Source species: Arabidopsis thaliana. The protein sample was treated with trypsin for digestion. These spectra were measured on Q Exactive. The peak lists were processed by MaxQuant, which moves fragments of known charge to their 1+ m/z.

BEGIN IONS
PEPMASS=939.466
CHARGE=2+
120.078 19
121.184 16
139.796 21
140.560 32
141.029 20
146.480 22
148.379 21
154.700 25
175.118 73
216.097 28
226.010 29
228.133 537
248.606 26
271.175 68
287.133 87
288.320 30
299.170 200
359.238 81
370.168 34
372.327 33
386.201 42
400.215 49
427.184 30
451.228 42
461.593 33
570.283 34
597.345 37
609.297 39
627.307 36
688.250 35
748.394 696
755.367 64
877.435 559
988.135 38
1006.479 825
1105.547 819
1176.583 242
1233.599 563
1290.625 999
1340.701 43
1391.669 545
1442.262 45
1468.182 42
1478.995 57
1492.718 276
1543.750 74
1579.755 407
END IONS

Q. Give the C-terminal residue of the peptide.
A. R, that is, arginine.

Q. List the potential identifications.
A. GAVASTTGGAVEEPEYLAR
Assignment confidence: secure, 99%

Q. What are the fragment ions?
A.
- y1, 175.118
- TGG internal, 216.097
- b3, 228.133
- a4, 271.175
- TGGA internal, 287.133
- b4, 299.170
- y3, 359.238
- b5, 386.201
- b7-H2O, 570.283
- b8-H2O, 627.307
- y6, 748.394
- b10-H2O, 755.367
- y7, 877.435
- y8, 1006.479
- y9, 1105.547
- y10, 1176.583
- y11, 1233.599
- y12, 1290.625
- y13, 1391.669
- y14, 1492.718
- y15, 1579.755